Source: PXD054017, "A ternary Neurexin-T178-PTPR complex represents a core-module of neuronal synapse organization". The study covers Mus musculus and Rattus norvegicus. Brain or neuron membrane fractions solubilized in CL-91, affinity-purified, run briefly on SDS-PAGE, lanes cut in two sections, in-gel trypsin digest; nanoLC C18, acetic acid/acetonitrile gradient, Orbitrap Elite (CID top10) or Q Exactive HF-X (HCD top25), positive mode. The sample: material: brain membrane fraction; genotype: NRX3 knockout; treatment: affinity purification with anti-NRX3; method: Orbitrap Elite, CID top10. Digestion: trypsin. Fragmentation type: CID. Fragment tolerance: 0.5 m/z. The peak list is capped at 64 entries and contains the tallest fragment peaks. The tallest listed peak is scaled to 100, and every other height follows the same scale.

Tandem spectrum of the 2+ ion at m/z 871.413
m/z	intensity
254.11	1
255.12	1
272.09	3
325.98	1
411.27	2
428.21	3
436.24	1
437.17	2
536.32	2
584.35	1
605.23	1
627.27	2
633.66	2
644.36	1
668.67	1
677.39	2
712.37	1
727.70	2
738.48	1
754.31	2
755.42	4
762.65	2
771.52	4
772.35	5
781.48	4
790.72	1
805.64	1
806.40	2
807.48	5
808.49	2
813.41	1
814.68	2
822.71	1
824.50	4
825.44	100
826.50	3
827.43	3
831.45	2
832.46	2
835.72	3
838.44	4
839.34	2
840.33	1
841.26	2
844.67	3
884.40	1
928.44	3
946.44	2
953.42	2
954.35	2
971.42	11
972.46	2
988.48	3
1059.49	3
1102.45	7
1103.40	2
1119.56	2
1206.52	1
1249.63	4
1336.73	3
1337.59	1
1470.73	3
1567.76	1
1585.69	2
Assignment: LSSTSFMSEQSERPR
Confidence in the match: secure
Intensity explained: 22%
Cleavages seen: 7 of 14
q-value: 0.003
Order not fixed by the main ion series: L1-S2, S3-T4, S5-M7, Q10-E12, P14-R15
Interpreted peaks: 971.42 is y8-NH3, 1102.45 is y9-NH3, 772.35 is y6, 755.42 is y6-NH3, 1249.63 is y10-NH3, 771.52 is y13²⁺, 1470.73 is b13, 428.21 is y3, 272.09 is y2, 988.48 is y8, 841.26 is b8, 677.39 is y11²⁺, 1103.40 is y9-NH3 isotope, 972.46 is y8-NH3 isotope